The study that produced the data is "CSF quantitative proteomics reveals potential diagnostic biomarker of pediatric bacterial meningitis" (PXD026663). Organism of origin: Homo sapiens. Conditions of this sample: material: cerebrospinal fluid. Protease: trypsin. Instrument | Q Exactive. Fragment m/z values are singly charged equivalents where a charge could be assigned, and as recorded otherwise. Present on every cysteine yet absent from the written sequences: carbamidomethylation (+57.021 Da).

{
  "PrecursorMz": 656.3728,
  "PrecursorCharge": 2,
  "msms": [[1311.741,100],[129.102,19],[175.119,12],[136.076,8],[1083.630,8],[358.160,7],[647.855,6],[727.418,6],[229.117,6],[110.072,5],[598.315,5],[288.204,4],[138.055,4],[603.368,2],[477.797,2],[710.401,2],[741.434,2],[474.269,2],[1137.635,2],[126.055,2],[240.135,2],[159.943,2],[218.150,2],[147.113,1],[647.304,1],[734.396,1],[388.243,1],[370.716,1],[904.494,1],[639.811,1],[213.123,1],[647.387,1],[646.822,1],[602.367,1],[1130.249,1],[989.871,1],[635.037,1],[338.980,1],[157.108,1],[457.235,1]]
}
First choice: VEEVKPLEGRR - almost certain, 99%
Error: +0.3 ppm
Bond coverage: 6 of 10
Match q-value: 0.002
Protein: Neural cell adhesion molecule L1-like protein (CHL1, O00533)
Position in protein: 460-470
Measured neutral mass: 1310.731 Da
Fragment assignments: 157.108 = y1-H2O; 175.119 = y1; 229.117 = b2; 358.160 = b3; 388.243 = y3; 457.235 = b4; 477.797 = y8²⁺; 598.315 = y10-NH3²⁺; 647.855 = precursor-NH3²⁺; 710.401 = y6-NH3; 727.418 = y6; 1083.630 = y9; 1137.635 = b10; 1311.741 = precursor